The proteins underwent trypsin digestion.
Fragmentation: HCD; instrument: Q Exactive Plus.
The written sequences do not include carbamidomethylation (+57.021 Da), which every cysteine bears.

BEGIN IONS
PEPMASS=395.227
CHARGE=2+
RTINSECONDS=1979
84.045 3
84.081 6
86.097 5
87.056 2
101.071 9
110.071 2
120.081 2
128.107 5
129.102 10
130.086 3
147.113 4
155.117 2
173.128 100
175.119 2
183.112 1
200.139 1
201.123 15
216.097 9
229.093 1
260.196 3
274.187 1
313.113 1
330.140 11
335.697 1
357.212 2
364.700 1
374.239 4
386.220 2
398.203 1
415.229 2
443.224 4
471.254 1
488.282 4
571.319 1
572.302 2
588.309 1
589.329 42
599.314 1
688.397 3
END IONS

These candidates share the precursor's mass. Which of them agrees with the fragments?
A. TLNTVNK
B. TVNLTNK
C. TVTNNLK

Best fit: C
b and y ions matched in the spectrum: 2 for A, 4 for B and 7 for C.

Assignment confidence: very high
Peak annotations: a_2 at 173.128, y_5 at 589.329, b_2 at 201.123, internal-TNN at 330.140, y_1-H2O at 129.102, internal-TN at 216.097, imm. K-NH3 at 84.081, imm. L/I at 86.097, y_1 at 147.113, y_3 at 374.239, internal-TNNL at 443.224, y_4 at 488.282, y_2 at 260.196, y_6 at 688.397, y_1-NH3 at 130.086, y_5-NH3 at 572.302, precursor-H2O(2+) at 386.220, y_3-NH3 at 357.212, imm. N at 87.056, internal-NN at 229.093, y_6-H2O(2+) at 335.697, y_5-H2O at 571.319, y_4-NH3 at 471.254, b_2-H2O at 183.112, b_4-H2O at 398.203